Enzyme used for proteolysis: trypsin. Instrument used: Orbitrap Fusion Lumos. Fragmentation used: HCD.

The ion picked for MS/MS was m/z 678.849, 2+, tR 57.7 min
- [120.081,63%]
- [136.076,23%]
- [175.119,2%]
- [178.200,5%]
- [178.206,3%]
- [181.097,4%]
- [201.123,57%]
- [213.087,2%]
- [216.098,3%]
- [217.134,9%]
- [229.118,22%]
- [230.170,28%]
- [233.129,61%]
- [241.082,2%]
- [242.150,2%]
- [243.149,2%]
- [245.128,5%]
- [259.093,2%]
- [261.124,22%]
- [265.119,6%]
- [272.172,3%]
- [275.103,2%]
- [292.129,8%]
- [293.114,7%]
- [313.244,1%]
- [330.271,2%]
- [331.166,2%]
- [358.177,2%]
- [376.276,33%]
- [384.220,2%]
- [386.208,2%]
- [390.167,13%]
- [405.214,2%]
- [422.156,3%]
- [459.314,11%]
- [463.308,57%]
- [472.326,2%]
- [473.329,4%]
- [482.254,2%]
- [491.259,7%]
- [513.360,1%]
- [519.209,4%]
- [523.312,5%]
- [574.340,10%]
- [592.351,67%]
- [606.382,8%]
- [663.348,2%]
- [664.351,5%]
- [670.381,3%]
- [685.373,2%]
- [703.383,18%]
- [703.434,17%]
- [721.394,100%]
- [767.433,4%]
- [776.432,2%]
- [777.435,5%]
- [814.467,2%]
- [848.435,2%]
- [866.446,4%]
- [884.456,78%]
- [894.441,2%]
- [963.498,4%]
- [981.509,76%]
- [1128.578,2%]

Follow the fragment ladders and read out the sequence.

Taking the precursor at m/z 678.849 with its charge of 2+, we get a neutral mass of 1355.683 Da.

The y series is read from the C-terminus and starts from water plus a proton (19.018):
y1 376.276: +357.258 = K(+229.16)
y2 463.308: +87.032 = S
y3 592.351: +129.043 = E
y4 721.394: +129.043 = E
y5 884.456: +163.062 = Y
y6 981.509: +97.053 = P
y7 1128.578: +147.069 = F
Going from the last y ion to the whole peptide (MH+): 228.11 = perhaps D + L/I, or E + V, or M + P (order unknown)

Together the steps give {228.11}FPYEESK[TMT6plex], with each open stretch written as its mass.

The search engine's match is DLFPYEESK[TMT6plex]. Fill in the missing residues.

228.11: DL, 228.111 by calculation
Total: 1355.681 Da calculated, 1355.683 Da from the precursor.

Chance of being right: 99%
Assignments:
721.394,y4
884.456,y5
981.509,y6
592.351,y3
120.081,Imm-F
233.129,internal-PY-CO
463.308,y2
201.123,a2
376.276,y1
230.170,cleaved tag
136.076,Imm-Y
229.118,b2
261.124,internal-PY
703.383,y4-H2O
390.167,internal-PYE
574.340,y3-H2O
217.134,internal-FP-CO
491.259,y6++
293.114,internal-YE
265.119,internal-YE-CO
245.128,internal-FP
519.209,internal-PYEE
866.446,y5-H2O
963.498,y6-H2O
422.156,internal-YEE
241.082,internal-EE-H2O
1128.578,y7
358.177,b3-H2O
275.103,internal-YE-H2O
259.093,internal-EE
482.254,y6-H2O++